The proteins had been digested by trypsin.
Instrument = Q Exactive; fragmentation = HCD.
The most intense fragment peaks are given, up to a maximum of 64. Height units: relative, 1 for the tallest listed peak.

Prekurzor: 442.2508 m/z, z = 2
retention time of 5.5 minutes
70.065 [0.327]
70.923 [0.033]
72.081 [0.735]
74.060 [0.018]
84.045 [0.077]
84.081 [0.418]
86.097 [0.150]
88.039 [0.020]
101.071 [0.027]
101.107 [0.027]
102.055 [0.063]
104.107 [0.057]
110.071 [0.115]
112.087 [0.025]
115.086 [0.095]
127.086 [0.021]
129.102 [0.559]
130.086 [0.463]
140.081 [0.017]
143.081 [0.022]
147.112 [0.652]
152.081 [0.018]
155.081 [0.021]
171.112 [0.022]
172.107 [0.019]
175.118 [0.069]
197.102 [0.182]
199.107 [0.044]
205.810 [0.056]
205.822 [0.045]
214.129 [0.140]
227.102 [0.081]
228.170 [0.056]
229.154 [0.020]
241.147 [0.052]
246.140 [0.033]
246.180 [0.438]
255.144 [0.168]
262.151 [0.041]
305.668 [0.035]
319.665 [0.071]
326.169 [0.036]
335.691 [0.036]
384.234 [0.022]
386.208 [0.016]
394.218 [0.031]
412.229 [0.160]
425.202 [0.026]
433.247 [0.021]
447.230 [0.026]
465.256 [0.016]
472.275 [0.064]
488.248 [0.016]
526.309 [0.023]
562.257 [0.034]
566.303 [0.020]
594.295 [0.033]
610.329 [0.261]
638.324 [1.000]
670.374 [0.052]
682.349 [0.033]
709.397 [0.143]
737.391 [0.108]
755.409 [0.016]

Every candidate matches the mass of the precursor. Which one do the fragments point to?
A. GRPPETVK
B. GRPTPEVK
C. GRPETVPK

B (GRPTPEVK).

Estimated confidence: 95%
Assigned peaks: 70.065 = imm(P), 72.081 = imm(V), 74.060 = imm(T), 84.045 = imm(E-H2O), 84.081 = imm(K-NH3), 101.107 = imm(K), 102.055 = imm(E), 112.087 = imm(R-NH3), 129.102 = y1-H2O, 130.086 = y1-NH3, 147.112 = y1, 171.112 = internal PT-CO, 197.102 = b2-NH3, 199.107 = internal PT, 214.129 = b2, 227.102 = internal PE, 228.170 = y2-H2O, 229.154 = y2-NH3, 246.140 = b5-H2O++, 246.180 = y2, 255.144 = b5++, 319.665 = b6++, 326.169 = internal PEV, 335.691 = y6++, 384.234 = a4, 394.218 = b4-H2O, 412.229 = b4, 425.202 = internal PTPE, 433.247 = parent-H2O++, 472.275 = y4, 610.329 = a6, 638.324 = b6, 670.374 = y6, 709.397 = a7, 737.391 = b7